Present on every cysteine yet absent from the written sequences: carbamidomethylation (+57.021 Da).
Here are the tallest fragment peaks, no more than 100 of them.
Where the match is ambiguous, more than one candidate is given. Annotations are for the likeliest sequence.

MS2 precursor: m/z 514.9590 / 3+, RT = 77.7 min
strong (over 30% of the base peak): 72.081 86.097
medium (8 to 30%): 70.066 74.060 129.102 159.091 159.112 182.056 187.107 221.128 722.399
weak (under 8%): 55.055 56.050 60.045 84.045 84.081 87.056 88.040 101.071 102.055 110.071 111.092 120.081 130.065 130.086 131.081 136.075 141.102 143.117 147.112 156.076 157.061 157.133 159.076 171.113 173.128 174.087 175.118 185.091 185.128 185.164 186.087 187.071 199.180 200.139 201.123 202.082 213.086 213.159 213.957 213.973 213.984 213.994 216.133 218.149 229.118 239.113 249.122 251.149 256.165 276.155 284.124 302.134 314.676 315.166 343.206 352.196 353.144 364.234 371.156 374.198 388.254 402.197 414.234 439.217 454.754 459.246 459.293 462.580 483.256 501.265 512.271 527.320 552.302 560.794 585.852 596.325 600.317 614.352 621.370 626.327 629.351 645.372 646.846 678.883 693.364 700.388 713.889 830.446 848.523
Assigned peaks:
m/z 60.045: Imm-S
m/z 72.081: Imm-V
m/z 74.060: y1(2+)
m/z 84.045: Imm-Q-NH3
m/z 84.081: Imm-K-NH3
m/z 86.097: Imm-L/I
m/z 88.040: Imm-D
m/z 101.071: Imm-Q
m/z 129.102: y1-H2O
m/z 130.086: y1-NH3
m/z 143.117: int(LG-CO)
m/z 147.112: y1
m/z 157.133: int(LA-CO)
m/z 159.076: int(DA-CO)
m/z 159.091: Imm-W
m/z 159.112: a2
m/z 171.113: int(LG)
m/z 185.128: int(LA)
m/z 185.164: int(VL-CO)
m/z 186.087: int(GQ)
m/z 187.071: int(DA)
m/z 187.107: b2
m/z 200.139: y2-H2O
m/z 201.123: y2-NH3
m/z 213.159: int(VL)
m/z 218.149: y2
m/z 284.124: b3-H2O
m/z 302.134: b3
m/z 314.676: y6-NH3(2+)
m/z 315.166: int(DAK)
m/z 388.254: y4
m/z 402.197: int(SDAK)
m/z 414.234: int(DAKV)
m/z 459.293: y5
m/z 483.256: b5-H2O
m/z 501.265: b5
m/z 585.852: y11(2+)
m/z 621.370: y12(2+)
m/z 645.372: y6
m/z 678.883: y13(2+)
m/z 713.889: y14-NH3(2+)
m/z 722.399: y14(2+)
m/z 830.446: y8
Peptide matches:
* VSDAKVLGQWAGLAK	99%
Formula: C70H115N19O20
Error: -0.9 ppm
Matched intensity: 69%
Cleavages seen: 11 of 14
Organism: Cryptococcus neoformans
Order taken from the database: V6-L7, G8-Q9, G12-L13

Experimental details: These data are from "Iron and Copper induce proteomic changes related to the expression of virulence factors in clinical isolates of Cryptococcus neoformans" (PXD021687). Derived from Cryptococcus neoformans VNI. Sample conditions: strain: clinical isolate 2807 (VNI); material: cytoplasmic protein extract of yeast cells; medium: minimal medium. Proteolysis: trypsin. The measurements were made on Q Exactive HF.